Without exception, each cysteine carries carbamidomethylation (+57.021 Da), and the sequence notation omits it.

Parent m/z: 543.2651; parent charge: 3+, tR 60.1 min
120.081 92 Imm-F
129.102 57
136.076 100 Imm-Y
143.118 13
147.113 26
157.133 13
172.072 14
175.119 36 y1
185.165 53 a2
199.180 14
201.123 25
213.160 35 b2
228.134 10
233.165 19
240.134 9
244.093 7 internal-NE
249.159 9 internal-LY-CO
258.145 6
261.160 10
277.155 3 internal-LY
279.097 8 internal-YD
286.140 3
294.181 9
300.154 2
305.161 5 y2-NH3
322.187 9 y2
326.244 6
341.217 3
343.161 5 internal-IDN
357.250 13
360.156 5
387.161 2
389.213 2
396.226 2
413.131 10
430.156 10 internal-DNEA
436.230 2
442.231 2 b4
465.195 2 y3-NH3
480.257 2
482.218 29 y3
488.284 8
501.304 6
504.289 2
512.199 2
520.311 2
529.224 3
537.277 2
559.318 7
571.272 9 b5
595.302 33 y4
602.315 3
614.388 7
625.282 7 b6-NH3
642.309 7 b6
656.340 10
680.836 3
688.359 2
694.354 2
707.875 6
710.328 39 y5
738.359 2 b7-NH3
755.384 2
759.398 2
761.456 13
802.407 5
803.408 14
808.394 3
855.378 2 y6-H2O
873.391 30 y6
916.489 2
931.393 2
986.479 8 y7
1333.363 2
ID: VIDNEALYDICFR [tentative, 50%]; else VLDNEALYDICFR [tentative, 50%]
I/L variants: identical fragment masses.

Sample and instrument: The proteins had been digested by trypsin. What were the spectra measured on? Q Exactive HF.